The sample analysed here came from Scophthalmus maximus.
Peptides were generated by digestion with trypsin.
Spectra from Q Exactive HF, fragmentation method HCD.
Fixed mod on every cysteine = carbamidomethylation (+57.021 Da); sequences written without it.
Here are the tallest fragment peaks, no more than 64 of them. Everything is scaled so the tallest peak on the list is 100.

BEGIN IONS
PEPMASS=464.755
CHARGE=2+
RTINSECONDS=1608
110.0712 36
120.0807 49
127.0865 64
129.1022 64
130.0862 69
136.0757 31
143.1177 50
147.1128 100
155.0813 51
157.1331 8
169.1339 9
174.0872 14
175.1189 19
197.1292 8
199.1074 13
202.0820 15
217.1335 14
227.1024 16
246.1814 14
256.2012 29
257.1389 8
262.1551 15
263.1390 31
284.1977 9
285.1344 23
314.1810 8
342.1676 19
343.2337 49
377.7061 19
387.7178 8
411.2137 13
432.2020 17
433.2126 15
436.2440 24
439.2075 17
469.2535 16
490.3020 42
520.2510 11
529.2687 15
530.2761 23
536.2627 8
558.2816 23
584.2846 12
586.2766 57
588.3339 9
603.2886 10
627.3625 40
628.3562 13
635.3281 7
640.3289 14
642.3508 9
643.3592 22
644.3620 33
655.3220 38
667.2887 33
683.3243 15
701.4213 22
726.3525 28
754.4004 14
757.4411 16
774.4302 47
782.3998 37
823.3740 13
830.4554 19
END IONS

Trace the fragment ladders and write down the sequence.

Neutral mass 927.495 Da (precursor m/z 464.755, 2+).

y-ion ladder, read starting at the C-terminus, from H2O plus a proton (19.018):
y1 147.1128: +128.0950 = K
y2 246.1814: +99.0686 = V
y3 343.2337: +97.0523 = P
y4 490.3020: +147.0683 = F
y5 627.3625: +137.0605 = H
y6 774.4302: +147.0677 = F
Delta mass, final y ion to intact peptide (MH+): 154.07 = perhaps G + P (order unknown)

b ions, from the N-terminus, starting at a proton (1.007):
b2 155.0813: +154.0740 = perhaps G + P (order unknown)
b4 439.2075: +284.1262 = perhaps F + H (order unknown)
b5 586.2766: +147.0691 = F
b6 683.3243: +97.0477 = P
b7 782.3998: +99.0755 = V
Subtracting water and the last b ion from MH+: 128.09 = K

These singly charged ions give only part of the sequence: {154.0740}FHFPVK.

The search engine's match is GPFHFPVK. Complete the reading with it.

GP accounts for the 154.0740 gap (calc. 154.074).
Peptide mass: 927.497 Da (calculated).

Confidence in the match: 99%
Peak annotations: 110.0712 immonium H, 120.0807 immonium F, 127.0865 a2, 129.1022 y1-H2O, 130.0862 y1-NH3, 147.1128 y1, 155.0813 b2, 169.1339 int. PV-CO, 197.1292 int. PV, 246.1814 y2, 257.1389 int. FH-CO, 285.1344 int. FH, 314.1810 y5++, 342.1676 b6++, 343.2337 y3, 387.7178 y6++, 411.2137 a4, 432.2020 int. FHF, 436.2440 y7++, 439.2075 b4, 490.3020 y4, 558.2816 a5, 586.2766 b5, 627.3625 y5, 683.3243 b6, 754.4004 a7, 774.4302 y6, 782.3998 b7
Probable second peptide in the scan: NSAADFFR (2+), giving 175.1189 y1, 202.0820 b2, 469.2535 y3, 584.2846 y4, 655.3220 y5, 726.3525 y6